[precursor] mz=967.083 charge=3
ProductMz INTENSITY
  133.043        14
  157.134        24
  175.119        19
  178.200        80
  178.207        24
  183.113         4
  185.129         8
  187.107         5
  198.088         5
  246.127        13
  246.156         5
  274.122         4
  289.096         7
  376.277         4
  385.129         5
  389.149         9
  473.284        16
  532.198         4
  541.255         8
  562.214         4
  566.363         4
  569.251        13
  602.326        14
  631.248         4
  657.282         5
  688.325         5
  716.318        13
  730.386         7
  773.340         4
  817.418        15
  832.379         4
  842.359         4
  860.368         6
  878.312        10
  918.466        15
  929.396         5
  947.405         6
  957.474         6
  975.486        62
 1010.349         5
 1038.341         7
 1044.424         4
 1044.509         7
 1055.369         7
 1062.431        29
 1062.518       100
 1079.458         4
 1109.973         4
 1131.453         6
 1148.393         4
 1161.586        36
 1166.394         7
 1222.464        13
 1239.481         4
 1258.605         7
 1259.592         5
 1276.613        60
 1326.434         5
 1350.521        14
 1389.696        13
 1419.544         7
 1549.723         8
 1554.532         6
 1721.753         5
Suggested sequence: AISC[Carbamidomethyl]HFGSSDC[Carbamidomethyl]QC[Carbamidomethyl]IDVSGTSQENIAR
Match confidence: very high
Modified residues: carbamidomethylation on C4, carbamidomethylation on C11 and carbamidomethylation on C13 | Chemical formula: C115H183N37O45S3 | Calculated mass: 2898.2331 Da | Cleavages seen: 21 of 25 | Protein: Phytanoyl-CoA dioxygenase, peroxisomal (Phyh, O35386) | Residues: 277-302 | Neutral mass: 2898.227 Da
Identified fragments: immonium C(cam) at 133.043; a2 at 157.134; y1 at 175.119; b2 at 185.129; internal VS at 187.107; internal C[Carbamidomethyl]I-CO at 246.127; y2 at 246.156; internal C[Carbamidomethyl]I at 274.122; internal C[Carbamidomethyl]Q at 289.096; internal SC[Carbamidomethyl]H at 385.129; internal C[Carbamidomethyl]ID at 389.149; y4 at 473.284; internal SC[Carbamidomethyl]HF at 532.198; a5 at 541.255; internal C[Carbamidomethyl]QC[Carbamidomethyl]I at 562.214; b5 at 569.251; y5 at 602.326; a6 at 688.325; b6 at 716.318; y6 at 730.386; b7 at 773.340; y7 at 817.418; a8 at 832.379; b8-H2O at 842.359; b8 at 860.368; y8 at 918.466; b9-H2O at 929.396; b9 at 947.405; y9-H2O at 957.474; y9 at 975.486; b10-H2O at 1044.424; y10-H2O at 1044.509; b10 at 1062.431; y10 at 1062.518; y11 at 1161.586; b11 at 1222.464; y12-H2O at 1258.605; y12-NH3 at 1259.592; y12 at 1276.613; b12 at 1350.521; y13 at 1389.696; y14 at 1549.723

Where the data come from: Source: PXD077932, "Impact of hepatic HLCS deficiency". Species: Mus musculus. Experimental condition: run type: fraction series; material: liver; genotype: Hlcs floxed; time: 24 h fasted; tmt mix: eGFP-injected control and iCre-injected Hlcs liver knockout; fraction: 6. Proteins were subjected to digestion with trypsin. Measured on Orbitrap Fusion Lumos (HCD).